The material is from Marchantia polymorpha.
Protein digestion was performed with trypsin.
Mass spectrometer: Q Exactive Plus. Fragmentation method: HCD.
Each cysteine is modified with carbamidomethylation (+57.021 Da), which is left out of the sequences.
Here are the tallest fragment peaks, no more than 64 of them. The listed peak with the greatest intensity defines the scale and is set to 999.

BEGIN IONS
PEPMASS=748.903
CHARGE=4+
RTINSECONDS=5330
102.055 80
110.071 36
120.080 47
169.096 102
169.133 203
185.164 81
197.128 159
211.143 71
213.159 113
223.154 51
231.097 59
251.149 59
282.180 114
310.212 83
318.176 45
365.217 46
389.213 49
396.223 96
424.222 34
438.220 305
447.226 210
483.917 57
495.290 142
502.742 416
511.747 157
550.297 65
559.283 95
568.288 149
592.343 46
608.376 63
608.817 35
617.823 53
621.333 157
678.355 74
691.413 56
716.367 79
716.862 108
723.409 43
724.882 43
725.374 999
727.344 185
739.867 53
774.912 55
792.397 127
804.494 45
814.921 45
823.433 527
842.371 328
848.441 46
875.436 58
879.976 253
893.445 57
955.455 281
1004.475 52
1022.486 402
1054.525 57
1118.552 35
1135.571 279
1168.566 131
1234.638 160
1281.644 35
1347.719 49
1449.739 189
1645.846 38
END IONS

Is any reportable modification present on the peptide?
Yes, report deamidation on N22.

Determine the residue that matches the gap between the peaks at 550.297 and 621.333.
The residue mass of alanine (A) is 71.037, which matches the gap of 71.036.

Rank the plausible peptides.
HIADLAGNTELVLPVPALNVIN(+0.98)GGSHAGNK [almost certain, 99%]

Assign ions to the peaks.
immonium E at 102.055; immonium H at 110.071; int. PA at 169.096; int. PV-CO at 169.133; int. LV-CO at 185.164; int. PV at 197.128; int. LP at 211.143; int. LV at 213.159; a2 at 223.154; int. TE at 231.097; b2 at 251.149; int. PAL at 282.180; int. VLP at 310.212; y3 at 318.176; int. PVPA at 365.217; y4 at 389.213; int. PALN at 396.223; b9-H2O²⁺ at 438.220; b9²⁺ at 447.226; y15³⁺ at 483.917; int. PALNV at 495.290; b10-H2O²⁺ at 502.742; b10²⁺ at 511.747; b5 at 550.297; b11-H2O²⁺ at 559.283; b11²⁺ at 568.288; int. PVPALN at 592.343; int. PALNVI at 608.376; b12-H2O²⁺ at 608.817; b12²⁺ at 617.823; b6 at 621.333; b7 at 678.355; y15-H2O²⁺ at 716.367; y15-NH3²⁺ at 716.862; y15²⁺ at 725.374; y8 at 727.344; y16²⁺ at 774.912; b8 at 792.397; y17-NH3²⁺ at 814.921; y17²⁺ at 823.433; y9 at 842.371; b9-H2O at 875.436; y18²⁺ at 879.976; b9 at 893.445; y10 at 955.455; b10-H2O at 1004.475; b10 at 1022.486; y11 at 1054.525; b11-NH3 at 1118.552; b11 at 1135.571; y12 at 1168.566; b12 at 1234.638; y13 at 1281.644; b13 at 1347.719; y15 at 1449.739; y17 at 1645.846